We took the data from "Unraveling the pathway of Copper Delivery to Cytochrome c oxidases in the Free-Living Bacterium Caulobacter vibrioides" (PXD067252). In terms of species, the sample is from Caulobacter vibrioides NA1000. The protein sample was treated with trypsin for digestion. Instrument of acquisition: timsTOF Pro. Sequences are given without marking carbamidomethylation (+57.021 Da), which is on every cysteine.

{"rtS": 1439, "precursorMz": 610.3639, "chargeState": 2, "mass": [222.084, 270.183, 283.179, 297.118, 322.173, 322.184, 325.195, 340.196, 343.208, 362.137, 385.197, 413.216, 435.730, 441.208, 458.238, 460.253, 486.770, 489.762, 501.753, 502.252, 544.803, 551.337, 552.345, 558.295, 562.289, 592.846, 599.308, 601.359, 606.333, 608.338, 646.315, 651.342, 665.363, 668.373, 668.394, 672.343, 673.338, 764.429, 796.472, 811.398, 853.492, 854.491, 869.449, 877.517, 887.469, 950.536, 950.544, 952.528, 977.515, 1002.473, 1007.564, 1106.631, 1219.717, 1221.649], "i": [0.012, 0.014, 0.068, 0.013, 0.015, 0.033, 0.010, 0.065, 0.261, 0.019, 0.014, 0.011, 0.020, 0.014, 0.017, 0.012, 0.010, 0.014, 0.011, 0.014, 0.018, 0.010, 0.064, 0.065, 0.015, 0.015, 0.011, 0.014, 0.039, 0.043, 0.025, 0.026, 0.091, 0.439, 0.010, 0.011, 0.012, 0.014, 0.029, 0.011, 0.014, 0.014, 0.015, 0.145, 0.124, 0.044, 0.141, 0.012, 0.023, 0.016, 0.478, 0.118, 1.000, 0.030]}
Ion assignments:
y3 +PAR 343.208
y4 +D 458.238
y6 +PL 668.373
y7 +K 796.472
y8 +G 853.492
y9 +P 950.544
y10 +G 1007.564
y11 +V 1106.631
b3 +LVG 270.183
b6 +PGK 552.345
b9 +PLD 877.517
y4-NH3 441.208
y6-NH3 651.342
precursor-H2O(2+) 601.359
precursor 1219.717
internal-PGK 283.179
internal-GPGK 340.196
internal-PGKPLD 608.338
y8 13C 854.491
Peptide call: LVGPGKPLDPAR 0.99
Calculated monoisotopic mass: 1218.7085 Da
Precursor error: +3.9 ppm
Intensity explained: 78%
Bond coverage: 8 of 11
Protein match: Homoserine O-acetyltransferase (metXA, B8GZZ0)
Position in protein: 80-91
Organism: Caulobacter vibrioides